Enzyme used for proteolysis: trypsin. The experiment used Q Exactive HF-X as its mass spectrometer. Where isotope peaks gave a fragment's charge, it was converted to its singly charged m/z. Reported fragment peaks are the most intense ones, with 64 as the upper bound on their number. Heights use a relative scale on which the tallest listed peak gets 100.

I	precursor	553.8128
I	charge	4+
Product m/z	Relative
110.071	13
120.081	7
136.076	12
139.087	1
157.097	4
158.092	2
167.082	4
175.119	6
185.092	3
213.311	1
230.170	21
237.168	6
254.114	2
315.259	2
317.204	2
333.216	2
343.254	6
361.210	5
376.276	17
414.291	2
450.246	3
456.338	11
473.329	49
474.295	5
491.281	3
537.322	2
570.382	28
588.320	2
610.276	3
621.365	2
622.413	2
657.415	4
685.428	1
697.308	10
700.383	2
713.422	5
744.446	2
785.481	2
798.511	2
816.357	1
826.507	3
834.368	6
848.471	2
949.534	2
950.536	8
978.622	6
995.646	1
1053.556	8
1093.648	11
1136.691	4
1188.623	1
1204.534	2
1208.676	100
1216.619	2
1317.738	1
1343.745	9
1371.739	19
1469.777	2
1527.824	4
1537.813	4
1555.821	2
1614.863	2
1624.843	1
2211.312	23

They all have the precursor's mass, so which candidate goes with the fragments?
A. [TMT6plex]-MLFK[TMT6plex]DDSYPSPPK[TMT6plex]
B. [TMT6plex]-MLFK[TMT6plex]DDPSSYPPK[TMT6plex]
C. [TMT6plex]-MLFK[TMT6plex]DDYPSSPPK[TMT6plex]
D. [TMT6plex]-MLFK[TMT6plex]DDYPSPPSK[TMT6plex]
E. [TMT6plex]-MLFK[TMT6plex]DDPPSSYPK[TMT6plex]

Answer C: [TMT6plex]-MLFK[TMT6plex]DDYPSSPPK[TMT6plex]. A count of matched b and y ions gives 12 for A, 10 for B, 14 for C, 11 for D and 9 for E.

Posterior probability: 99%
Peaks accounted for: imm. F at 120.081, imm. Y at 136.076, PS-CO internal at 157.097, PS-H2O internal at 167.082, PS internal at 185.092, cleaved tag at 230.170, y2++ at 237.168, a1 at 333.216, b1 at 361.210, y1 at 376.276, y2 at 473.329, b2 at 474.295, y3 at 570.382, K[TMT6plex]DD internal at 588.320, b3 at 621.365, y4 at 657.415, y5 at 744.446, b4 at 978.622, b5 at 1093.648, b6 at 1208.676, a7 at 1343.745, b7 at 1371.739, a9 at 1527.824, b9-H2O at 1537.813, b9 at 1555.821, b10-H2O at 1624.843